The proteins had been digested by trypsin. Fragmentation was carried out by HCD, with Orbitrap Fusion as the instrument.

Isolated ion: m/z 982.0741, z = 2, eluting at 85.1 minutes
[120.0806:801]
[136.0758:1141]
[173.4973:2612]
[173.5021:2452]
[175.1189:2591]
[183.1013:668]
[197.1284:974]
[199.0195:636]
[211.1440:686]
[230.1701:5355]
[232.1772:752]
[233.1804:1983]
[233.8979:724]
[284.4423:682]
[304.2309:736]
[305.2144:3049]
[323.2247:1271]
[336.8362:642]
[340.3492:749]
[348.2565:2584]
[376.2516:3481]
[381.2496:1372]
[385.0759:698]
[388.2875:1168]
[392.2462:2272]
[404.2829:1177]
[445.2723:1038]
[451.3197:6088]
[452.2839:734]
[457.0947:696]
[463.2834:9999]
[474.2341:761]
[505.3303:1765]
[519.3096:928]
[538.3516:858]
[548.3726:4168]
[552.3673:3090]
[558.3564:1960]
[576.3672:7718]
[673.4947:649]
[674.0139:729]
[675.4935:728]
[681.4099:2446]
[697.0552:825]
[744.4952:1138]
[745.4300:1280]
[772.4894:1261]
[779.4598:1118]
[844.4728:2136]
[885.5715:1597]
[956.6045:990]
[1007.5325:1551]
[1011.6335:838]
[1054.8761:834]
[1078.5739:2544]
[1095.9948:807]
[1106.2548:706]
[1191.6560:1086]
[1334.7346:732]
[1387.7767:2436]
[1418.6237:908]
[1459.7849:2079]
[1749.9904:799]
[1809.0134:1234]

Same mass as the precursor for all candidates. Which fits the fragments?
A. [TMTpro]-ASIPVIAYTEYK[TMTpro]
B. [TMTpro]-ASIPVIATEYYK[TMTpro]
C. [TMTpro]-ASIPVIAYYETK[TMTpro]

(C)

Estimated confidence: 99%
Peaks accounted for: b2 at 463.28; b3 at 576.37; y1 at 451.32; a3 at 548.37; b1 at 376.25; y2 at 552.37; cleaved tag at 305.21; a1 at 348.26; y6 at 1078.57; y3 at 681.41; y9 at 1387.78; y4 at 844.47; b3-18 at 558.36; b6 at 885.57; y5 at 1007.53; int(PVIA) at 381.25; b5 at 772.49; imm. Y at 136.08; a5 at 744.50; y7 at 1191.66; b2-18 at 445.27; b7 at 956.60; int(PV) at 197.13; int(IP) at 211.14